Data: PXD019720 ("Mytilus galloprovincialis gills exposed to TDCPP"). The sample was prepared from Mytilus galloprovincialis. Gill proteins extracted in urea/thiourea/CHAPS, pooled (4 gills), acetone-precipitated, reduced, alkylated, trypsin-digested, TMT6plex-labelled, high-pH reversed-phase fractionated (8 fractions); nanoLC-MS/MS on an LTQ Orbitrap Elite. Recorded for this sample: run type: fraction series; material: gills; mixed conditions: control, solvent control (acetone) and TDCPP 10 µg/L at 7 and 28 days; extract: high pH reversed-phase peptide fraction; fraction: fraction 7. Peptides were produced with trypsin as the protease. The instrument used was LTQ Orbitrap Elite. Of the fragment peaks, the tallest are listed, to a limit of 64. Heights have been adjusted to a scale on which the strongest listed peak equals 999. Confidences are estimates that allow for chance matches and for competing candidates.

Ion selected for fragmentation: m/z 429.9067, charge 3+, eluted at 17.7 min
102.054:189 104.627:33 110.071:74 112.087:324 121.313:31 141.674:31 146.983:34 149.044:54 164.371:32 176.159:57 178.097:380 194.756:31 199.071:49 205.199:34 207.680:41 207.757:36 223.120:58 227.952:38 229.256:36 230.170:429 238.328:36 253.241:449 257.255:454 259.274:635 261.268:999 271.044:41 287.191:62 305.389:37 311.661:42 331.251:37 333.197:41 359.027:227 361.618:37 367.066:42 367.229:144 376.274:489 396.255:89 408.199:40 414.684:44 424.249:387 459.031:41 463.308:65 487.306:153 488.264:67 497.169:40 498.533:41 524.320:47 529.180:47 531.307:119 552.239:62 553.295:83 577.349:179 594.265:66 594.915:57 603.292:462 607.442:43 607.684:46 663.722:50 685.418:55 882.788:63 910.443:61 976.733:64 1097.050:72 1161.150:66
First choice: (tmt)-GHESAGGSK(tmt)
Certainty: 98%
Chemical formula: C48[13C]8H92N14[15N]2O18 | Calculated monoisotopic mass: 1286.6985 Da | Precursor mass error: -0.1 ppm | Source protein: Outer dynein arm-docking complex subunit 4 (MGAL_10B020476, A0A8B6DRX3) | Protein positions: 639-647 | Protein's organism: Mytilus galloprovincialis | Residues whose order the peaks leave open: S4-A5
Peak annotations: y1 = 376.274, y2 = 463.308, y4 = 577.349, b1 = 287.191, b2 = 424.249, b3 = 553.295, b4-H2O++ = 311.661, a2 = 396.255, imm. E = 102.054, imm. H = 110.071, intact tag = 230.170